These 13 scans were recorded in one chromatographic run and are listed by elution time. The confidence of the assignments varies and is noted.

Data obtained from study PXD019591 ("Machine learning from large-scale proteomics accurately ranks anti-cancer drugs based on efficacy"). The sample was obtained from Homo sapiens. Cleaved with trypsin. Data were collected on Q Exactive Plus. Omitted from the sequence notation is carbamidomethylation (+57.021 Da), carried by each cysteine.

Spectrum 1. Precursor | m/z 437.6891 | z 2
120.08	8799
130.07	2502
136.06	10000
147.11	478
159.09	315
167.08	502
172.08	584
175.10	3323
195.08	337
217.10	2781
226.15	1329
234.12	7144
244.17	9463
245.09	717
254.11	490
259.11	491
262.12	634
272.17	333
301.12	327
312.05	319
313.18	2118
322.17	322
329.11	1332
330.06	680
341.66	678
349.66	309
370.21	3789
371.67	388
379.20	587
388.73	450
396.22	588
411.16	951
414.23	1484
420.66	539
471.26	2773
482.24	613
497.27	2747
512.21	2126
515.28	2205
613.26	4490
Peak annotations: {"147.11": "y1", "244.17": "y2", "411.16": "y3", "512.21": "y4", "613.26": "y5", "262.12": "b2", "226.15": "y2-H2O", "313.18": "y3-H3PO4", "414.23": "y4-H3PO4", "515.28": "y5-H3PO4", "245.09": "b2-NH3", "234.12": "a2", "120.08": "immonium F"}
Proposed sequence: NFTTS[Phospho]PK (confidence 0.99)
Elemental formula: C35H56N9O15P
Theoretical neutral mass: 873.3633 Da
Protein match: Ubiquitin carboxyl-terminal hydrolase 4 (USP4, Q13107)

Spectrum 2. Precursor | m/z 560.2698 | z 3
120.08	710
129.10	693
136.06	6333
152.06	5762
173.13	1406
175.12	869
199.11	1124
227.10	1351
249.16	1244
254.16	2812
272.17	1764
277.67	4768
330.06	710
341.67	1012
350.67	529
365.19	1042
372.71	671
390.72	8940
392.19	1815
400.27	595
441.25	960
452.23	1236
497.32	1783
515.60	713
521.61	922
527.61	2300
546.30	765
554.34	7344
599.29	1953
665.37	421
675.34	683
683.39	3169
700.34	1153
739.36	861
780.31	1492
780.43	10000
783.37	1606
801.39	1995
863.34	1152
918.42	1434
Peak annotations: {"175.12": "y1", "272.17": "y2", "400.27": "y3", "497.32": "y4", "249.16": "y4²⁺", "554.34": "y5", "277.67": "y5²⁺", "683.39": "y6", "780.43": "y7", "390.72": "y7²⁺", "441.25": "y8²⁺", "254.16": "b2", "665.37": "y6-H2O", "365.19": "b3-H2O", "452.23": "b4-H3PO4", "599.29": "b5-H3PO4", "700.34": "b6-H3PO4", "780.31": "b6-H2O", "801.39": "b7-H3PO4", "527.61": "precursor-H3PO4³⁺", "199.11": "internal TP", "227.10": "internal PE", "120.08": "immonium F"}
Proposed sequence: RPES[Phospho]FTTPEGPKPR (confidence 0.98)
Elemental formula: C70H112N21O25P
Theoretical neutral mass: 1677.7876 Da
Protein match: Histone RNA hairpin-binding protein (SLBP, Q14493)

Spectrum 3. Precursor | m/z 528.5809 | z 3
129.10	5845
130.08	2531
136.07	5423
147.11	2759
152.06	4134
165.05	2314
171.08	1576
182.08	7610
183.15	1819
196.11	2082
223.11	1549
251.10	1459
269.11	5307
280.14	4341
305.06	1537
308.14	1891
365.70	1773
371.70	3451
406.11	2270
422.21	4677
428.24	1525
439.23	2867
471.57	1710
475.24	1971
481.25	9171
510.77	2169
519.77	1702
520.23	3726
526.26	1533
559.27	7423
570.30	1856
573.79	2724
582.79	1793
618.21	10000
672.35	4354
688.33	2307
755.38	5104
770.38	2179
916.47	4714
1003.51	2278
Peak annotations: {"147.11": "y1", "422.21": "y4", "559.27": "y5", "280.14": "y5²⁺", "672.35": "y6", "916.47": "y8", "1003.51": "y9", "439.23": "y12³⁺", "129.10": "y1-H2O", "130.08": "y1-NH3", "171.08": "b2-H3PO4"}
Proposed sequence: TS[Phospho]PSKSPFLHSGMK (confidence 0.85); else T[Phospho]SPSKSPFLHSGMK (confidence 0.10)
These differ only in where the modification sits.
Elemental formula: C66H107N18O23PS
Theoretical neutral mass: 1582.7215 Da
Protein match: AT-rich interactive domain-containing protein 1A (ARID1A, O14497)

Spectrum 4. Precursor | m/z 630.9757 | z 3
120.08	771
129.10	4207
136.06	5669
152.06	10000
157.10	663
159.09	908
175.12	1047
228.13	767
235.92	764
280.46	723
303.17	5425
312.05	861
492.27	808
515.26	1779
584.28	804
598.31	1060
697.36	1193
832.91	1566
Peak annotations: {"175.12": "y1", "303.17": "y2", "515.26": "y4", "157.10": "b3²⁺", "584.28": "y5-H3PO4", "697.36": "y6-H3PO4", "832.91": "y15-H3PO4²⁺", "598.31": "precursor-H3PO4³⁺", "159.09": "immonium W"}
Proposed sequence: KPSGSPDLWKLS[Phospho]PDQR (confidence 0.90)
Elemental formula: C80H128N23O28P
Theoretical neutral mass: 1889.9037 Da
Protein match: Chromosome alignment-maintaining phosphoprotein 1 (CHAMP1, Q96JM3)

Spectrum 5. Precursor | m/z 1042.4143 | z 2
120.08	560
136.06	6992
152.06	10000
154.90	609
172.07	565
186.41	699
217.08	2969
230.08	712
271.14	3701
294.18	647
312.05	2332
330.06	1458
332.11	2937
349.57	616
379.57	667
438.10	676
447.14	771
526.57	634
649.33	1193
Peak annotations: {"172.07": "b2", "271.14": "b3", "649.33": "b6", "217.08": "y2-H3PO4", "332.11": "y3-H3PO4", "447.14": "y4-H3PO4", "120.08": "immonium F"}
Proposed sequence: NGVIQHTGAAAEEFNDDT[Phospho]D (confidence 0.70); else NGVIQHT[Phospho]GAAAEEFNDDTD (confidence 0.20)
These differ only in where the modification sits.
Protein match: E3 ubiquitin-protein ligase RNF139 (RNF139, Q8WU17)

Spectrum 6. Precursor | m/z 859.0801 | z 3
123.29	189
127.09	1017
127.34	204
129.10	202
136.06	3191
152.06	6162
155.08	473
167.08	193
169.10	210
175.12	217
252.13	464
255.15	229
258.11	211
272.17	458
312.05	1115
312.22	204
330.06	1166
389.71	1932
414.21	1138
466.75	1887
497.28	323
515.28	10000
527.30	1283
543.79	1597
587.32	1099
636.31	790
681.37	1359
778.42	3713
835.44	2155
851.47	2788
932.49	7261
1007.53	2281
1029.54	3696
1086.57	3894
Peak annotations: {"175.12": "y1", "272.17": "y2", "497.28": "y5", "681.37": "y7", "778.42": "y8", "389.71": "y8²⁺", "835.44": "y9", "932.49": "y10", "466.75": "y10²⁺", "1029.54": "y11", "515.28": "y11²⁺", "1086.57": "y12", "543.79": "y12²⁺", "258.11": "b3", "414.21": "b4", "527.30": "b5", "851.47": "b8", "255.15": "y2-NH3", "1007.53": "b10-H3PO4", "127.09": "internal GP-CO", "155.08": "internal GP", "169.10": "internal PA", "252.13": "internal GPP"}
Proposed sequence: AADRLPNLSS[Phospho]PSAEGPPGPPSGPAPR (confidence 0.70); else AADRLPNLS[Phospho]SPSAEGPPGPPSGPAPR (confidence 0.25); else AADRLPNLSSPS[Phospho]AEGPPGPPSGPAPR (confidence 0.05)
These differ only in where the modification sits.
Protein match: Target of Myb1 membrane trafficking protein (TOM1, O60784)

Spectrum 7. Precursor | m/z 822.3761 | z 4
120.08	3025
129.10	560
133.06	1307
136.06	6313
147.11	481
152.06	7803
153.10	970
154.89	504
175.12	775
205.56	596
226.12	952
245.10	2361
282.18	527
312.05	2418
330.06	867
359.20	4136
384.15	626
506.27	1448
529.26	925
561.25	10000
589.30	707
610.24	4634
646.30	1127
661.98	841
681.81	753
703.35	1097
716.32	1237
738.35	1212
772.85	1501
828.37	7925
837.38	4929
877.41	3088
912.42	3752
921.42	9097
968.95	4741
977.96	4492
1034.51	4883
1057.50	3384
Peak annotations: {"175.12": "y1", "359.20": "y3", "506.27": "y4", "610.24": "y10²⁺", "837.38": "b14²⁺", "921.42": "b16²⁺", "977.96": "b17²⁺", "1034.51": "b18²⁺", "589.30": "y5-H3PO4", "703.35": "y6-H3PO4", "877.41": "y8-H3PO4", "561.25": "y10-H3PO4²⁺", "828.37": "b14-H2O²⁺", "912.42": "b16-H2O²⁺", "968.95": "b17-H2O²⁺", "226.12": "internal PQ", "245.10": "internal PM[Oxidation]", "282.18": "internal PAL", "120.08": "immonium F"}
Proposed sequence: ENDEDDVHQRPLPQPALLPM[Oxidation]SSNT[Phospho]FPSR (confidence 0.65); else ENDEDDVHQRPLPQPALLPM[Oxidation]S[Phospho]SNTFPSR (confidence 0.10); else ENDEDDVHQRPLPQPALLPM[Oxidation]SS[Phospho]NTFPSR (confidence 0.10)
These differ only in where the modification sits.
Protein match: Lymphocyte cytosolic protein 2 (LCP2, Q13094)

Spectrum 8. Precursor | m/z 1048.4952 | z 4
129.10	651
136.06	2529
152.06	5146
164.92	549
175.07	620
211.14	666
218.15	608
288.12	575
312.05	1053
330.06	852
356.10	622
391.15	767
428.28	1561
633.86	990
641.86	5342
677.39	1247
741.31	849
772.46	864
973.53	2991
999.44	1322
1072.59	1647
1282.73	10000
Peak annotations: {"218.15": "y2", "428.28": "y4", "772.46": "y7", "973.53": "y9", "1072.59": "y10", "1282.73": "y12", "641.86": "y12²⁺", "677.39": "y13²⁺", "175.07": "b2", "391.15": "b4", "129.10": "y1-H2O", "211.14": "internal PL"}
Proposed sequence: SSDTSSTS[Phospho]PLNSSASQEELHQDEGLVAAPIVSNSEKPIAK (confidence 0.25); else SSDTSSTSPLNSSAS[Phospho]QEELHQDEGLVAAPIVSNSEKPIAK (confidence 0.05); else SSDTSSTSPLNSS[Phospho]ASQEELHQDEGLVAAPIVSNSEKPIAK (confidence 0.05); else SSDTSS[Phospho]TSPLNSSASQEELHQDEGLVAAPIVSNSEKPIAK (confidence 0.05)
These differ only in where the modification sits.

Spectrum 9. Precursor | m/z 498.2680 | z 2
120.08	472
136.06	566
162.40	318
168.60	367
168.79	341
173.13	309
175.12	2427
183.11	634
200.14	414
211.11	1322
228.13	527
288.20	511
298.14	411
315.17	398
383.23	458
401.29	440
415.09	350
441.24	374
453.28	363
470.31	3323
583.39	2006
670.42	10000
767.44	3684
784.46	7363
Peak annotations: {"175.12": "y1", "288.20": "y2", "401.29": "y3", "228.13": "b2", "315.17": "b3", "470.31": "y4-H3PO4", "583.39": "y5-H3PO4", "670.42": "y6-H3PO4", "784.46": "y7-H3PO4", "211.11": "b2-NH3", "298.14": "b3-NH3", "200.14": "a2"}
Proposed sequence: INSLS[Phospho]LIR (confidence 0.99)
Elemental formula: C40H75N12O15P
Theoretical neutral mass: 994.5212 Da
Protein match: Hyccin 2 (HYCC2, Q8IXS8)

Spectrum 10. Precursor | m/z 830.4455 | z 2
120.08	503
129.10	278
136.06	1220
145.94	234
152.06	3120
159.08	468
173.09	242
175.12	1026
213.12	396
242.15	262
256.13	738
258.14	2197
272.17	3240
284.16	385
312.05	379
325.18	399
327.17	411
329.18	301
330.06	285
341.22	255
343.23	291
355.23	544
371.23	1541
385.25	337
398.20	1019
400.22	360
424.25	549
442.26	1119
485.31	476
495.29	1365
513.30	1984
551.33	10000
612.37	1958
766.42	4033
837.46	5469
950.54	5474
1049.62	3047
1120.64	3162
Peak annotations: {"175.12": "y1", "272.17": "y2", "385.25": "y3", "159.08": "b2", "258.14": "b3", "442.26": "b5", "513.30": "b6", "612.37": "b7", "551.33": "y5-H3PO4", "766.42": "y7-H3PO4", "837.46": "y8-H3PO4", "950.54": "y9-H3PO4", "1049.62": "y10-H3PO4", "1120.64": "y11-H3PO4", "424.25": "b5-H2O", "495.29": "b6-H2O", "485.31": "a6", "242.15": "internal AAV", "341.22": "internal GVLA", "355.23": "internal VLAA", "400.22": "internal LASQ"}
Proposed sequence: TGVLAAVLASQPS[Phospho]IPR (confidence 0.98)
Elemental formula: C70H123N20O24P
Theoretical neutral mass: 1658.8757 Da
Protein match: RalBP1-associated Eps domain-containing protein 1 (REPS1, Q96D71)

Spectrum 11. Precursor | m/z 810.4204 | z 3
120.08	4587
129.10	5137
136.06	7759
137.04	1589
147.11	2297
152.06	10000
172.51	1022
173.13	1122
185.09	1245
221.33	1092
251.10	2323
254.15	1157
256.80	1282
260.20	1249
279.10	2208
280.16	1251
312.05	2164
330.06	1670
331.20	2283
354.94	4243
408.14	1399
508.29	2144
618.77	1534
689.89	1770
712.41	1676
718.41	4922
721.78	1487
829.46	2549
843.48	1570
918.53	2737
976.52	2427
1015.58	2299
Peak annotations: {"147.11": "y1", "260.20": "y2", "331.20": "y6²⁺", "718.41": "y7", "1015.58": "y10", "508.29": "y10²⁺", "829.46": "b8", "976.52": "b9", "129.10": "y1-H2O", "280.16": "b3-NH3", "120.08": "immonium F"}
Proposed sequence: KPAFNLSAFGTLS[Phospho]PSLGNSSILK (confidence 0.70); else KPAFNLSAFGT[Phospho]LSPSLGNSSILK (confidence 0.20)
These differ only in where the modification sits.
Protein match: Nuclear pore complex protein Nup153 (NUP153, P49790)

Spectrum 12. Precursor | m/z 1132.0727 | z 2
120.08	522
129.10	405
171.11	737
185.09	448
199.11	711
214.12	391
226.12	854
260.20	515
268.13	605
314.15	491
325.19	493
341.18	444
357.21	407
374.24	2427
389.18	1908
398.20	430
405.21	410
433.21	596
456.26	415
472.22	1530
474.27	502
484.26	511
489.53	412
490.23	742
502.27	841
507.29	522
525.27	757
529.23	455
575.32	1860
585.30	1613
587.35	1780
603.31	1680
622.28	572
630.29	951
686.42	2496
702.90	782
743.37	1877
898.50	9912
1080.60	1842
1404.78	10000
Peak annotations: {"260.20": "y2", "374.24": "y3", "587.35": "y5", "686.42": "y6", "898.50": "y8", "199.11": "b2", "433.21": "b4", "490.23": "b5", "603.31": "b6", "129.10": "y1-H2O", "357.21": "y3-NH3", "1080.60": "y10-H3PO4", "1404.78": "y13-H3PO4", "702.90": "y13-H3PO4²⁺", "268.13": "b3-H2O", "472.22": "b5-H2O", "585.30": "b6-H2O", "743.37": "b8-H2O", "171.11": "a2", "405.21": "a4", "575.32": "a6", "185.09": "internal PS", "214.12": "internal VN", "226.12": "internal PQ", "325.19": "internal PQV", "389.18": "internal PSFG", "502.27": "internal PSFGI", "525.27": "internal PDVNV", "120.08": "immonium F"}
Proposed sequence: TPSFGISAPQVS[Phospho]IPDVNVNLK (confidence 0.99)
Elemental formula: C98H160N25O34P
Theoretical neutral mass: 2262.1297 Da
Protein match: Neuroblast differentiation-associated protein AHNAK (AHNAK, Q09666)

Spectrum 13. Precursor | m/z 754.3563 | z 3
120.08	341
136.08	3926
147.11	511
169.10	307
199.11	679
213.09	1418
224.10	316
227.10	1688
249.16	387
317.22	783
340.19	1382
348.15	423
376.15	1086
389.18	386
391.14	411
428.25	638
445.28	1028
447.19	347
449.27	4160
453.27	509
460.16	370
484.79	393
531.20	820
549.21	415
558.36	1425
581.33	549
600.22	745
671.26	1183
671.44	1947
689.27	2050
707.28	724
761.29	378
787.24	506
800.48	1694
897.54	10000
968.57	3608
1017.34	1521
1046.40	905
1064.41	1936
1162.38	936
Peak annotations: {"147.11": "y1", "317.22": "y3", "445.28": "y4", "558.36": "y5", "671.44": "y6", "800.48": "y7", "897.54": "y8", "449.27": "y8²⁺", "968.57": "y9", "484.79": "y9²⁺", "1017.34": "b9", "428.25": "y4-NH3", "389.18": "b4-H3PO4", "549.21": "b5-H3PO4", "707.28": "b7-H3PO4", "787.24": "b7-H2O", "1162.38": "b10-H2O", "169.10": "internal AP", "199.11": "internal TP", "213.09": "internal PD", "227.10": "internal PE", "340.19": "internal PEI", "376.15": "internal PDY", "453.27": "internal PEIL", "581.33": "internal PEILQ", "120.08": "immonium F", "136.08": "immonium Y"}
Proposed sequence: AS[Phospho]TFCGTPDYIAPEILQGLK (confidence 0.45); else AST[Phospho]FCGTPDYIAPEILQGLK (confidence 0.30); else ASTFCGT[Phospho]PDYIAPEILQGLK (confidence 0.20)
These differ only in where the modification sits.
Protein match: Protein kinase C delta type (PRKCD, Q05655)